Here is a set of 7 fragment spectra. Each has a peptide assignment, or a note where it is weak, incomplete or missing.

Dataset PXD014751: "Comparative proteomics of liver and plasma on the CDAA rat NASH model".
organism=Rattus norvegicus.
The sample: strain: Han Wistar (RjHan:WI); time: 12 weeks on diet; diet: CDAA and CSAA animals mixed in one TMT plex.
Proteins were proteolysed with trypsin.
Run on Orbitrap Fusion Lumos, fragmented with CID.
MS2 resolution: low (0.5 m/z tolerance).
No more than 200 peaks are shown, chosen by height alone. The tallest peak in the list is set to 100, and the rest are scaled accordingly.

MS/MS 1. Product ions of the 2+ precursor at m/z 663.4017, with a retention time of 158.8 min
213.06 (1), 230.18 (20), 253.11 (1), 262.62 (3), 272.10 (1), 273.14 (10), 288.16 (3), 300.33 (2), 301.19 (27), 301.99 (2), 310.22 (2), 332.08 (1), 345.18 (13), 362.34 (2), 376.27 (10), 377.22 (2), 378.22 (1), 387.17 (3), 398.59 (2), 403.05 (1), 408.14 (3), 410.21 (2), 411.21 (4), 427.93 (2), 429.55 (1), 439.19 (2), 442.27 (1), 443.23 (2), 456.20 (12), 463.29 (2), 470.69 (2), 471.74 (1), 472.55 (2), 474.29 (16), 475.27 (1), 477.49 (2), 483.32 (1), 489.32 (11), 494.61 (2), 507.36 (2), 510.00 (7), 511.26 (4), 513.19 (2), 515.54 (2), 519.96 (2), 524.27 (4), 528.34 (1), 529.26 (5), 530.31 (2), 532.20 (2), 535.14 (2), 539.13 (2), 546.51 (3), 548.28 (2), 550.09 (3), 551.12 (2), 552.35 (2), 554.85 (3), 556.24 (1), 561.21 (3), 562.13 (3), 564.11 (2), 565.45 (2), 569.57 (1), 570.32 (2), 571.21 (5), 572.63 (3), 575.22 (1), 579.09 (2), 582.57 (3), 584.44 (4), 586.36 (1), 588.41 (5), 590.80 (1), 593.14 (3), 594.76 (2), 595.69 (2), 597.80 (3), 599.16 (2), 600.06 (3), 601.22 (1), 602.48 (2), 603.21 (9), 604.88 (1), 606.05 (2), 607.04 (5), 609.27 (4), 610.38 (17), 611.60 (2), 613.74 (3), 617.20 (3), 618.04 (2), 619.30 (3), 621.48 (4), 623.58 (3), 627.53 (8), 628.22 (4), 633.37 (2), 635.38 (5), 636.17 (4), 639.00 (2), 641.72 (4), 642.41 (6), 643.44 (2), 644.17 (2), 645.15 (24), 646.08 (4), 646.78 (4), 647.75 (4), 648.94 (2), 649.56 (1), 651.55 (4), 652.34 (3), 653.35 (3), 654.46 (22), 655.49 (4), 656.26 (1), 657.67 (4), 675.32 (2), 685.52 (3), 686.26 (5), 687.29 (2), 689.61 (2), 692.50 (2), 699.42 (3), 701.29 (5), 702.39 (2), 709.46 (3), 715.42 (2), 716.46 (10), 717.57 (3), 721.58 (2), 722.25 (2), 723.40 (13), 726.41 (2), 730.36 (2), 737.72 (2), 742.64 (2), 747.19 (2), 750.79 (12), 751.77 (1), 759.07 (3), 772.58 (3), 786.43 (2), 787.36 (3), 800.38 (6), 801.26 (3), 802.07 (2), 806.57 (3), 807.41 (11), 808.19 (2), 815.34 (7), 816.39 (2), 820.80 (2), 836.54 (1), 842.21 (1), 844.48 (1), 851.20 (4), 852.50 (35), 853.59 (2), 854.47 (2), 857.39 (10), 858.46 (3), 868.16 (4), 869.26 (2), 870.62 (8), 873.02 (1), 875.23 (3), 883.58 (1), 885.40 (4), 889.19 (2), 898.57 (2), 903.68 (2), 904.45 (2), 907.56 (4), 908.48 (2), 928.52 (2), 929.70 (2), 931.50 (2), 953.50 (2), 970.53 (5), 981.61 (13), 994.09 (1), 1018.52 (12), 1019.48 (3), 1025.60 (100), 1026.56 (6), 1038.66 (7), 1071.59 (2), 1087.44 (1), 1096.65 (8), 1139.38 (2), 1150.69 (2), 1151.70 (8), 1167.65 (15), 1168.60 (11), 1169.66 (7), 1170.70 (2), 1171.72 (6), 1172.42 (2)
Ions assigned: 288.16 -> y2 | 345.18 -> y3 | 474.29 -> y4 | 603.21 -> y5 | 716.46 -> y6 | 928.52 -> y8 | 1025.60 -> y9 | 301.19 -> b1 | 511.26 -> b3 | 610.38 -> b4 | 723.40 -> b5 | 852.50 -> b6 | 981.61 -> b7 | 1038.66 -> b8 | 1151.70 -> b9 | 456.20 -> y4-H2O | 273.14 -> a1 | 654.46 -> precursor-H2O²⁺ | 475.27 -> y4 isotope | 717.57 -> y6 isotope | 853.59 -> b6 isotope | 929.70 -> y8 isotope | 1026.56 -> y9 isotope
Top hit: [TMT6plex]-APLVLEQ[Deamidated]GLR
Confidence in the match: 99%
Monoisotopic mass: 1324.7917 Da | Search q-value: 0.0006 | Taxon: Rattus norvegicus | Neutral mass: 1324.789 Da

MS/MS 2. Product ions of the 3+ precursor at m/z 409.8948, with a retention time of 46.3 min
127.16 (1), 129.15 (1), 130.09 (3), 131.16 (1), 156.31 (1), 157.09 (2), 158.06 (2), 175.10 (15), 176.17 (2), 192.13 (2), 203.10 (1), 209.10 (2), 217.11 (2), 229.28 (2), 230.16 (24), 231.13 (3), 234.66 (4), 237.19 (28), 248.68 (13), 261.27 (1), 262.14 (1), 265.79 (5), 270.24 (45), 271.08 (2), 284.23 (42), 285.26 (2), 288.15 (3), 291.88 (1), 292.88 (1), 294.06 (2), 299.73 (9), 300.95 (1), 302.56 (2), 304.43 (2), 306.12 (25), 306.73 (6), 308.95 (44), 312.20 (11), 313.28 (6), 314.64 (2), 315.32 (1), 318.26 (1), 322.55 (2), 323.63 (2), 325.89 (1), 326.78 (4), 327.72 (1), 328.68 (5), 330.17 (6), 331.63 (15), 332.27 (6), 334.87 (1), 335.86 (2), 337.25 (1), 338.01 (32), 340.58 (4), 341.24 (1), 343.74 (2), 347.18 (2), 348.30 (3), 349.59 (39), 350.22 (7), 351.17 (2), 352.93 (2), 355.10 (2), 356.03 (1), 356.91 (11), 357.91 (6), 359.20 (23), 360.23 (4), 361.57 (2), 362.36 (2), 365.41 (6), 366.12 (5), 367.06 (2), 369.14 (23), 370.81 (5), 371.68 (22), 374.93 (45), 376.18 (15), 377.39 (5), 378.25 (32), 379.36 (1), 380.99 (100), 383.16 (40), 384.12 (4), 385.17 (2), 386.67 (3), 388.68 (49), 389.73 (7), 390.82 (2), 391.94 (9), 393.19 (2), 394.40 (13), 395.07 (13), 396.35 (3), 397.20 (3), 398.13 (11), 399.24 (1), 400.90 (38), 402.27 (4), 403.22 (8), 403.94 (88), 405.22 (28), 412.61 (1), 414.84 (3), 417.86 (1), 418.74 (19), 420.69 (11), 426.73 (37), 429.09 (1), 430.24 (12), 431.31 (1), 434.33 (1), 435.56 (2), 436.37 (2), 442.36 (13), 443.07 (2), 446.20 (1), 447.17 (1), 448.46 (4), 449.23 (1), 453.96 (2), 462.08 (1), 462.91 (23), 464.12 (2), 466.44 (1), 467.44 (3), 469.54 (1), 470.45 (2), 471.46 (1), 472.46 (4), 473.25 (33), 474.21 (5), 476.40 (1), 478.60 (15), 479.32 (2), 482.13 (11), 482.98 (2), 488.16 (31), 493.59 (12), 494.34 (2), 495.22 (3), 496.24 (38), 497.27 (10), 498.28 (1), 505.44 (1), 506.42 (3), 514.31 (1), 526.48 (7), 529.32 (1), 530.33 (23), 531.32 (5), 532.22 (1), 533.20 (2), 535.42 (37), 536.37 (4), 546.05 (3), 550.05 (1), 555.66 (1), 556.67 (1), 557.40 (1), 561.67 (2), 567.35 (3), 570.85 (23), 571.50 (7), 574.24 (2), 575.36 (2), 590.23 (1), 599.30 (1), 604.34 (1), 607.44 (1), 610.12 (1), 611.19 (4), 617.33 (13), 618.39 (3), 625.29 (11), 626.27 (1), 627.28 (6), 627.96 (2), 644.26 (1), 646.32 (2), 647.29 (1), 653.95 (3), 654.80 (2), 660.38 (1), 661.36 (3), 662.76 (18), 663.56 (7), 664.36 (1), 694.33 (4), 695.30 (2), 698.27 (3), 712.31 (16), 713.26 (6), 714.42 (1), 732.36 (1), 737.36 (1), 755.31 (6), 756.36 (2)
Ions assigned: 376.18 -> y1 | 473.25 -> y2 | 237.19 -> y2²⁺ | 530.33 -> y3 | 617.33 -> y4 | 308.95 -> y4²⁺ | 359.20 -> b1 | 496.24 -> b2 | 248.68 -> b2²⁺ | 611.19 -> b3 | 306.12 -> b3²⁺ | 698.27 -> b4 | 349.59 -> b4²⁺ | 755.31 -> b5 | 378.25 -> b5²⁺ | 426.73 -> b6²⁺ | 403.94 -> precursor-H2O³⁺ | 360.23 -> b1 isotope | 474.21 -> y2 isotope | 497.27 -> b2 isotope | 531.32 -> y3 isotope | 618.39 -> y4 isotope | 756.36 -> b5 isotope
Top hit: [TMT6plex]-EHN[Deamidated]SGPK[TMT6plex]
Confidence in the match: 90%
Monoisotopic mass: 1226.6661 Da | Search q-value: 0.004 | Taxon: Rattus norvegicus | Neutral mass: 1226.663 Da

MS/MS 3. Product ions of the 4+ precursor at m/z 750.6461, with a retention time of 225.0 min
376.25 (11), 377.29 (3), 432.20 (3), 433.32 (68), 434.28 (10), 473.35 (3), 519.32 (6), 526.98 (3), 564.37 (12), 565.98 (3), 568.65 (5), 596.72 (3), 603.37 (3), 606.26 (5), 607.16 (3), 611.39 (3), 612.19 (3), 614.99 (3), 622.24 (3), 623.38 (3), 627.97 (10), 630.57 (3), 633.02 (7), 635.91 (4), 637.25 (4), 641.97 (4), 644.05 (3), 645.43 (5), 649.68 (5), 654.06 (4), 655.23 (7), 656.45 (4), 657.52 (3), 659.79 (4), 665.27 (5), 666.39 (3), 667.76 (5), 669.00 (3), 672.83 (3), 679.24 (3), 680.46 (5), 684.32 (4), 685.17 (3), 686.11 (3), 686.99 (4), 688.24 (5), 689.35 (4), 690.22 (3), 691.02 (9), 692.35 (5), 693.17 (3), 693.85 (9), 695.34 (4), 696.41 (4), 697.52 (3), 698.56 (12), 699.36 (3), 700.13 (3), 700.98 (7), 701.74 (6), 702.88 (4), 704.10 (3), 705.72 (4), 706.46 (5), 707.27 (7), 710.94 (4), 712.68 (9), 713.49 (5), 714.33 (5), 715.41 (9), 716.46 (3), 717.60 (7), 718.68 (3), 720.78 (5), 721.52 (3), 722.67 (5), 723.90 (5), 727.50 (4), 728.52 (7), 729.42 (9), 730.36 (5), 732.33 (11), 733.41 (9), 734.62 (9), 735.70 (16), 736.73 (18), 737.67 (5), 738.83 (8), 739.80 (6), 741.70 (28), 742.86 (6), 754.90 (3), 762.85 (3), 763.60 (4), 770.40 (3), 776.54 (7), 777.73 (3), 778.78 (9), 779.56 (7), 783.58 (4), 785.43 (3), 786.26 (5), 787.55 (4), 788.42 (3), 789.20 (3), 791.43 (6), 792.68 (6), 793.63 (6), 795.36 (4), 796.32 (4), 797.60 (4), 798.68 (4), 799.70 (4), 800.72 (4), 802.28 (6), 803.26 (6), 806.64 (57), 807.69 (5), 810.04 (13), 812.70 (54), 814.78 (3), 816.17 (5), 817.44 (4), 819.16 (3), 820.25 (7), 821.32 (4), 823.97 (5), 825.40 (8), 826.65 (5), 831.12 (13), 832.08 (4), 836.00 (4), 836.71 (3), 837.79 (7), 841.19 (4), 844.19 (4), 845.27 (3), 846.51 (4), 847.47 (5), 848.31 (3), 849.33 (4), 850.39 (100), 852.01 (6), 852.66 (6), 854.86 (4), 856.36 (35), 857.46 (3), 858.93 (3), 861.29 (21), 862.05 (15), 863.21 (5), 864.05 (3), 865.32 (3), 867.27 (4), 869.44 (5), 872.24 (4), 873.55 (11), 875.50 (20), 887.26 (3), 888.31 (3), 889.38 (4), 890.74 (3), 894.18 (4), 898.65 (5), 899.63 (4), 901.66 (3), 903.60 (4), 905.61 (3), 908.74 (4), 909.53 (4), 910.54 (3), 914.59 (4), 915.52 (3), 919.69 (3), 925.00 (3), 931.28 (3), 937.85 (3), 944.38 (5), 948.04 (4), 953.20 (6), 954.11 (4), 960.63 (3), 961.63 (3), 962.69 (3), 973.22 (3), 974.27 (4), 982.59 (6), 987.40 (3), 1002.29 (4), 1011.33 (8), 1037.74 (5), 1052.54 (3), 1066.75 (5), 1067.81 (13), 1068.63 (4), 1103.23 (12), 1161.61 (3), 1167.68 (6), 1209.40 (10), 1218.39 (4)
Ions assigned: 376.25 -> y1 | 433.32 -> y2 | 564.37 -> y3 | 1052.54 -> b6 | 1011.33 -> b15²⁺ | 1067.81 -> b16²⁺ | 1103.23 -> b17²⁺ | 1209.40 -> b19-H2O²⁺ | 377.29 -> y1 isotope | 434.28 -> y2 isotope
Top hit: [TMT6plex]-NWDPFYTEILGRPTTLAETMGK[TMT6plex] selected as M+1
Confidence in the match: 95%
Monoisotopic mass: 2997.5676 Da | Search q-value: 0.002 | Neutral mass: 2998.555 Da (M+1 peak)

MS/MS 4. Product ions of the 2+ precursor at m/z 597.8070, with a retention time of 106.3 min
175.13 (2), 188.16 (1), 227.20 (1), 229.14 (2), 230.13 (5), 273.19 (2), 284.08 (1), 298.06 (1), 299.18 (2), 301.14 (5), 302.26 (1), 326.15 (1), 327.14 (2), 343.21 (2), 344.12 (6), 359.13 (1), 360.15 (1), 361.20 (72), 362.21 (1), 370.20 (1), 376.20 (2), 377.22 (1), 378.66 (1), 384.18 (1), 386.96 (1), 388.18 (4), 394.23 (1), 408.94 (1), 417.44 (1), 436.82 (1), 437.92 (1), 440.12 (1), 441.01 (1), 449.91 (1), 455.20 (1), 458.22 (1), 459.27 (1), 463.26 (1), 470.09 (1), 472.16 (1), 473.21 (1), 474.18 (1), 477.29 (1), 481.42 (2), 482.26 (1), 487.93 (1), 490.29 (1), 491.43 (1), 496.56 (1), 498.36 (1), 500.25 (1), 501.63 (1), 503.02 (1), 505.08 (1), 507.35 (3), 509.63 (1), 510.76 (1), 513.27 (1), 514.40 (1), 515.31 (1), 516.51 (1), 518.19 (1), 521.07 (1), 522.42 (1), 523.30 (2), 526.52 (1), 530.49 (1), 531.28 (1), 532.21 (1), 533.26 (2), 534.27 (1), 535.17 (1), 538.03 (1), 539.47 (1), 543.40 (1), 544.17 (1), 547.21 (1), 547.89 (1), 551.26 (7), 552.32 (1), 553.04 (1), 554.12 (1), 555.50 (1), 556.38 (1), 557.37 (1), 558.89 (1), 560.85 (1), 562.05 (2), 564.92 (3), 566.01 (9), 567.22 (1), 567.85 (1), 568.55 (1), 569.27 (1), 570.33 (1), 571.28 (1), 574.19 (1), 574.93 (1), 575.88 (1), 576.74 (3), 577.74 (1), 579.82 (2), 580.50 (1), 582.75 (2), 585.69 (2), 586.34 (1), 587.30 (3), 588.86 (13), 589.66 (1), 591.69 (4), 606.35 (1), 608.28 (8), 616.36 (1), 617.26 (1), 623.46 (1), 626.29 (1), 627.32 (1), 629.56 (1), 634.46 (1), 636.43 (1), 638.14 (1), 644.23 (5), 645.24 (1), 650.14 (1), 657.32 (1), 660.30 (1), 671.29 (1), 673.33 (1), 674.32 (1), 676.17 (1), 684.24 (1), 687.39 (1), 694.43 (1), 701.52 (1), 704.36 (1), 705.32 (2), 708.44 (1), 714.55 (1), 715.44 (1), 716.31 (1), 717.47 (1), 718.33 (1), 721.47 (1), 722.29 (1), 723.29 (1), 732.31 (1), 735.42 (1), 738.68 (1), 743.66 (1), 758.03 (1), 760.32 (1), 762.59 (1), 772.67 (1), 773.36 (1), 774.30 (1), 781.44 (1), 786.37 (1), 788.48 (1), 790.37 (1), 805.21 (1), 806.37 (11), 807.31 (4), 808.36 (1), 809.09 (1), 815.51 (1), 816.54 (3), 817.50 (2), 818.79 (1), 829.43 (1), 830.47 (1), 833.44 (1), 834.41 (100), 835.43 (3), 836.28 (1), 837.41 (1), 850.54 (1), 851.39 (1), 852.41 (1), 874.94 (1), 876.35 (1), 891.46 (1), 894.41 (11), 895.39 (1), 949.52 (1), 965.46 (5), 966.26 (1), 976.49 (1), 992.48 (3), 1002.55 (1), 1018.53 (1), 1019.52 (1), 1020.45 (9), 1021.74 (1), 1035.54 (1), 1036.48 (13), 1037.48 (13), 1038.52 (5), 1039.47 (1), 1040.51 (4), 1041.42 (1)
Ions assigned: 361.20 -> y2 | 587.30 -> y4 | 644.23 -> y5 | 894.41 -> y7 | 301.14 -> b1 | 388.18 -> b2 | 551.26 -> b3 | 608.28 -> b4 | 834.41 -> b6 | 1020.45 -> b7 | 344.12 -> y2-NH3 | 523.30 -> a3 | 806.37 -> a6 | 992.48 -> a7 | 588.86 -> precursor-H2O²⁺ | 362.21 -> y2 isotope | 552.32 -> b3 isotope | 645.24 -> y5 isotope | 835.43 -> b6 isotope | 895.39 -> y7 isotope
Top hit: [TMT6plex]-ASYGPEWR
Confidence in the match: 99%
Monoisotopic mass: 1193.6032 Da | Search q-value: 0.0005 | Neutral mass: 1193.599 Da

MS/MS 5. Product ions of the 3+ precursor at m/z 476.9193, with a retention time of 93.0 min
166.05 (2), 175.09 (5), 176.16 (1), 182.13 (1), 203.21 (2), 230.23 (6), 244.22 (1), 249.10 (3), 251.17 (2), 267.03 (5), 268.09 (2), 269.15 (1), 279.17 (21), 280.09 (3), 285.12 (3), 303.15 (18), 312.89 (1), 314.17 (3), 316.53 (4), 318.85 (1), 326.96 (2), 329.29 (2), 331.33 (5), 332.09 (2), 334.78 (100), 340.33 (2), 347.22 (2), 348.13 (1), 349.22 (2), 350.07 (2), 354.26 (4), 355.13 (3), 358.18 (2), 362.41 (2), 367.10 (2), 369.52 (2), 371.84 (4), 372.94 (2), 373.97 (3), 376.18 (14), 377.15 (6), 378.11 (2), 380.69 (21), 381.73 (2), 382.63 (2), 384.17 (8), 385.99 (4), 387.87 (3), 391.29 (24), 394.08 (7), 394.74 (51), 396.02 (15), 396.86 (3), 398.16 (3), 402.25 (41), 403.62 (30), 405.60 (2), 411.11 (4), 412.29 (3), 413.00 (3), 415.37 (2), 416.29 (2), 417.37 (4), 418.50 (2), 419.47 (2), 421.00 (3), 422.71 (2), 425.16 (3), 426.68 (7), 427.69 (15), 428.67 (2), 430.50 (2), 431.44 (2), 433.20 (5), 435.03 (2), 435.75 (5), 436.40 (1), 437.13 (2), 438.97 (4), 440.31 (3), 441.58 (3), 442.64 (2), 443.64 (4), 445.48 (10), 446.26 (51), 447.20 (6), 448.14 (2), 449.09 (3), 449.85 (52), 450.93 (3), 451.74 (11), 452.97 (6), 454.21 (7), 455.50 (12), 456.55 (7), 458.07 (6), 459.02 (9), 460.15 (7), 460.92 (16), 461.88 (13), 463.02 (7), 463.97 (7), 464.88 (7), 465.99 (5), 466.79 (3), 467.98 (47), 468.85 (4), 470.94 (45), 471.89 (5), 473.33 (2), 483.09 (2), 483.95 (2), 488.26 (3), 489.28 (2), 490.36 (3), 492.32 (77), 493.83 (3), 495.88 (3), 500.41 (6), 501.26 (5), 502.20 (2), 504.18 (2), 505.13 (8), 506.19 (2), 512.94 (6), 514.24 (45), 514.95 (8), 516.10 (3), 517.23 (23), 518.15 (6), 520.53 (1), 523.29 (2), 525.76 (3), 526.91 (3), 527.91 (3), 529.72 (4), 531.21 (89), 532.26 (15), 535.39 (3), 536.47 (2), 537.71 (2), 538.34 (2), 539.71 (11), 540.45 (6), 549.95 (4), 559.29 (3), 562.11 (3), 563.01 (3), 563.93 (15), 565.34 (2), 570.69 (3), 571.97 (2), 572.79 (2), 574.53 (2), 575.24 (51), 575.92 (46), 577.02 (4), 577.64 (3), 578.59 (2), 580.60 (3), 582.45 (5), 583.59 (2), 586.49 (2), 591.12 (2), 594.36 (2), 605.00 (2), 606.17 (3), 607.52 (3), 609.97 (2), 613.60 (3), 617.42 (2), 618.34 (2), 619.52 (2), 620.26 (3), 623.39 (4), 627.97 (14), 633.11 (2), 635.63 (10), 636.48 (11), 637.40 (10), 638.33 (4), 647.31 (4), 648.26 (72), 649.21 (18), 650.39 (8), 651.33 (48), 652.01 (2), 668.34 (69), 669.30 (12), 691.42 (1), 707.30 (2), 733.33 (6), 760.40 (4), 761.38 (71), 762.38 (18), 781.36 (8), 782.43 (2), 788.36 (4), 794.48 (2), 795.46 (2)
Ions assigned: 175.09 -> y1 | 303.15 -> y2 | 402.25 -> y3 | 531.21 -> y4 | 668.34 -> y5 | 334.78 -> y5²⁺ | 391.29 -> y6²⁺ | 492.32 -> y8²⁺ | 446.26 -> b2 | 517.23 -> b3 | 648.26 -> b4 | 761.38 -> b5 | 449.85 -> b6²⁺ | 514.24 -> b7²⁺ | 563.93 -> b8²⁺ | 627.97 -> b9²⁺ | 470.94 -> precursor-H2O³⁺ | 447.20 -> b2 isotope | 518.15 -> b3 isotope | 532.26 -> y4 isotope | 649.21 -> b4 isotope | 669.30 -> y5 isotope | 762.38 -> b5 isotope
Top hit: [TMT6plex]-TDAMIHEVQR
Confidence in the match: 99%
Monoisotopic mass: 1427.7394 Da | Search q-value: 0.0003 | Neutral mass: 1427.736 Da

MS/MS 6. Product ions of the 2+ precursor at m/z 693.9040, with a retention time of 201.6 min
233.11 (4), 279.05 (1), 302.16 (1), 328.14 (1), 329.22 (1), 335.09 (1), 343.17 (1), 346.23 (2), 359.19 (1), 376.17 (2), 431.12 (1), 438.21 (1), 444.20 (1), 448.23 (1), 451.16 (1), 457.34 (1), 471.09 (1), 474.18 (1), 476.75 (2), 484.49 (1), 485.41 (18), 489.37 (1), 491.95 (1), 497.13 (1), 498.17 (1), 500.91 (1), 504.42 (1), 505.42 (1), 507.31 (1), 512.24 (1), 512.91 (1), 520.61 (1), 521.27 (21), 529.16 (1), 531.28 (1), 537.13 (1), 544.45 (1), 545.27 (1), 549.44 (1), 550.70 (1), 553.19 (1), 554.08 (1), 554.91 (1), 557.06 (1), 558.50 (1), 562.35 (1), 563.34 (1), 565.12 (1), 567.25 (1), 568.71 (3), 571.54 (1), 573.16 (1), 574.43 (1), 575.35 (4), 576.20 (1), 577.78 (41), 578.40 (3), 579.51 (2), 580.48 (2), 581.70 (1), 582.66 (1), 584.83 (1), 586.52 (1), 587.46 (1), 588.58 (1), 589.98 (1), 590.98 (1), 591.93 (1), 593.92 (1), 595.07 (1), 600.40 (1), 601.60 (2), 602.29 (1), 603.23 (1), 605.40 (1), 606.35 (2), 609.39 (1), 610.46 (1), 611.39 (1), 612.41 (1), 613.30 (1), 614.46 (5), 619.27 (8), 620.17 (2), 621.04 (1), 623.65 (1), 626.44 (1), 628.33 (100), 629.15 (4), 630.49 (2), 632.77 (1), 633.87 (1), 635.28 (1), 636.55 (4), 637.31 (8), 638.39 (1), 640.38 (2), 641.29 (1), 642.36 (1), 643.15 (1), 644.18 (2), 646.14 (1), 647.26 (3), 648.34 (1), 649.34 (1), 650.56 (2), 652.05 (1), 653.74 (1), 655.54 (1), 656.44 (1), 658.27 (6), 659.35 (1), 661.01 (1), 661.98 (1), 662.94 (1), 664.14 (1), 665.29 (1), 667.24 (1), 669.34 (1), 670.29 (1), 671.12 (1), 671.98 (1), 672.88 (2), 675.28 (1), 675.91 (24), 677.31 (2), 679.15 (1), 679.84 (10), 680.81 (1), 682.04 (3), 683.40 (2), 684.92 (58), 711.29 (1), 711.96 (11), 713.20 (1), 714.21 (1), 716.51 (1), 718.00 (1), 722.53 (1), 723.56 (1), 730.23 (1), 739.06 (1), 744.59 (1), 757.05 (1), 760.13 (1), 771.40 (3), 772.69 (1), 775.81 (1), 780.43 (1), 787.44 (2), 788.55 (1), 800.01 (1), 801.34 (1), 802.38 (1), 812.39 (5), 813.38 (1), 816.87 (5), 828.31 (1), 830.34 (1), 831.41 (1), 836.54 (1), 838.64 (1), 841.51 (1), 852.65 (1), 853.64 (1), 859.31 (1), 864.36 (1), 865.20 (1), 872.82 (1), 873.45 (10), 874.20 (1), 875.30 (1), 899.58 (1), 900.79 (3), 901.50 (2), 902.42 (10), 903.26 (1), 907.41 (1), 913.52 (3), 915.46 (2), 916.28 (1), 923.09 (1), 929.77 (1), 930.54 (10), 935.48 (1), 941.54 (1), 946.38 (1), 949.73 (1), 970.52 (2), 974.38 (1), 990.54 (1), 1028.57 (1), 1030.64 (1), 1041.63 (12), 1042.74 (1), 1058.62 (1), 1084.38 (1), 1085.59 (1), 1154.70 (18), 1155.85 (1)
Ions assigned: 233.11 -> y2 | 575.35 -> y6 | 902.42 -> y9 | 485.41 -> b3 | 812.39 -> b6 | 913.52 -> b7 | 1041.63 -> b9 | 1154.70 -> b10 | 684.92 -> precursor-H2O²⁺ | 576.20 -> y6 isotope | 813.38 -> b6 isotope | 903.26 -> y9 isotope | 1042.74 -> b9 isotope | 1155.85 -> b10 isotope
Top hit: [TMT6plex]-VGVPTETGALTL
Confidence in the match: 99%
Monoisotopic mass: 1385.7969 Da | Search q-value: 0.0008 | Taxon: Rattus norvegicus | Neutral mass: 1385.793 Da

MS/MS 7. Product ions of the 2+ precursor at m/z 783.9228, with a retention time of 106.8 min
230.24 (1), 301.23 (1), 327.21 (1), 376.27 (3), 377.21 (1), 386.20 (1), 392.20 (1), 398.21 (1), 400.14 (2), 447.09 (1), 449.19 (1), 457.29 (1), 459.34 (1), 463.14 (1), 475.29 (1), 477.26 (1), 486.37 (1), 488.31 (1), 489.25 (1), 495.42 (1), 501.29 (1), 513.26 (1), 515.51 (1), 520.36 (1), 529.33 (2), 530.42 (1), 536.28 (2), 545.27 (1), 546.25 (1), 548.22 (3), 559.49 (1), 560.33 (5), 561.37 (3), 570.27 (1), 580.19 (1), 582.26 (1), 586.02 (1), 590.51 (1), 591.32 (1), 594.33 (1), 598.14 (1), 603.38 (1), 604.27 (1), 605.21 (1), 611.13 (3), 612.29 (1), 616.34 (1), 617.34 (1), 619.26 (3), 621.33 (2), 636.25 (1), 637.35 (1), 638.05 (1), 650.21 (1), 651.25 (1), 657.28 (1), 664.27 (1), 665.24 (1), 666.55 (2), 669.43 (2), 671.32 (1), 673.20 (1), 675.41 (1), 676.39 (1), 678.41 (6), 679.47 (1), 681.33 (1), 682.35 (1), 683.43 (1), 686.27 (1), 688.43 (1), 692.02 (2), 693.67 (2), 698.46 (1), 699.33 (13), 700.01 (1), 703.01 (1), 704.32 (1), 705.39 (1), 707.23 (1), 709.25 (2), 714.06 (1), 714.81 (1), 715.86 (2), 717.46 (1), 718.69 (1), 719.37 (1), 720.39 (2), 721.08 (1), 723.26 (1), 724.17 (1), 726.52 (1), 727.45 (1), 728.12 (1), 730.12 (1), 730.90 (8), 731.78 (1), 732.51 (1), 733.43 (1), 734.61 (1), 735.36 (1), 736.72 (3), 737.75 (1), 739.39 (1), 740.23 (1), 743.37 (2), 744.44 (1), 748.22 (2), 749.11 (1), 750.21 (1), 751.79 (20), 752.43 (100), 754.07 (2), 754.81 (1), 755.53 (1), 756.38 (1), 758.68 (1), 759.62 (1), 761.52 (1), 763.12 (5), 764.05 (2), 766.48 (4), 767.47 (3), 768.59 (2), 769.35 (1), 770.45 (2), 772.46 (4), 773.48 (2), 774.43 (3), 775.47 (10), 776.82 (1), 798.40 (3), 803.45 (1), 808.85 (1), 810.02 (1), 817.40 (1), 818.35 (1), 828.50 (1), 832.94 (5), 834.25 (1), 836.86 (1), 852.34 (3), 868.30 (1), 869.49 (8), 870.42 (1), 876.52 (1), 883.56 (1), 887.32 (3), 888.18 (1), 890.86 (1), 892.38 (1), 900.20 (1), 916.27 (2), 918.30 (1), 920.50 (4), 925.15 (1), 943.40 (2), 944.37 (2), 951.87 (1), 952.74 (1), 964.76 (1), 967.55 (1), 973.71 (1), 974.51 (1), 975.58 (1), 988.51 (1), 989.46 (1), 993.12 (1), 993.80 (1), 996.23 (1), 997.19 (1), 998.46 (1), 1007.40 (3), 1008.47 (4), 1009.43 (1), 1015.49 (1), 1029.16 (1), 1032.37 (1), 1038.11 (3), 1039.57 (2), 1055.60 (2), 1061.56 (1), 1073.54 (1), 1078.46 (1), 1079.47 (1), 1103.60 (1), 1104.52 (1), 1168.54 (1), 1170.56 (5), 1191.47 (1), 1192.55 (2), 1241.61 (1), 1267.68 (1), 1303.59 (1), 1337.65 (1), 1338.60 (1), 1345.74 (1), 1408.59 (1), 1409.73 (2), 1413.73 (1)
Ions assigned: 376.27 -> y1 | 560.33 -> y3 | 1007.40 -> b7 | 377.21 -> y1 isotope
Top hit: [TMT6plex]-AVESM[Oxidation]EDALK[TMT6plex]
Confidence in the match: 75%
Neutral mass: 1565.831 Da